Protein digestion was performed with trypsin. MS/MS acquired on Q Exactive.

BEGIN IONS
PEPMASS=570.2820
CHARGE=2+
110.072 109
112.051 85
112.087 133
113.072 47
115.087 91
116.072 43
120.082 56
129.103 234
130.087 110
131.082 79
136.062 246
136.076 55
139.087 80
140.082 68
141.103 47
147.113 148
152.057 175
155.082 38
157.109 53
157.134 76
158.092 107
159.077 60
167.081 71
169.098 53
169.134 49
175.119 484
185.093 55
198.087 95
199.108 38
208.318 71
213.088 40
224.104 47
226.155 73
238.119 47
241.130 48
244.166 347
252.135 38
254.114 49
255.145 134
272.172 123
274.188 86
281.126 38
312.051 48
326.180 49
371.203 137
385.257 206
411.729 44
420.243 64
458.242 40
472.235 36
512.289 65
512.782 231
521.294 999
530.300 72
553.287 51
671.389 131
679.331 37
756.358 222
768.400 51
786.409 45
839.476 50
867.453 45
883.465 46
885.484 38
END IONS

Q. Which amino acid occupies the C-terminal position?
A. R (arginine).

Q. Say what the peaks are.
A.
* 175.119 = y1
* 274.188 = y2
* 371.203 = b3
* 458.242 = b4
* 157.109 = y1-H2O
* 158.092 = y1-NH3
* 671.389 = y6-H3PO4
* 786.409 = y7-H3PO4
* 885.484 = y8-H3PO4
* 768.400 = b7-H3PO4
* 867.453 = b8-H3PO4
* 521.294 = precursor-H3PO4++
* 112.087 = immonium R-NH3

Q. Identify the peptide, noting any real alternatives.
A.
  RVDSIQS[Phospho]VR	fairly confident, 90%
  RVDS[Phospho]IQSVR	doubtful, 10%
These differ only in where the modification sits.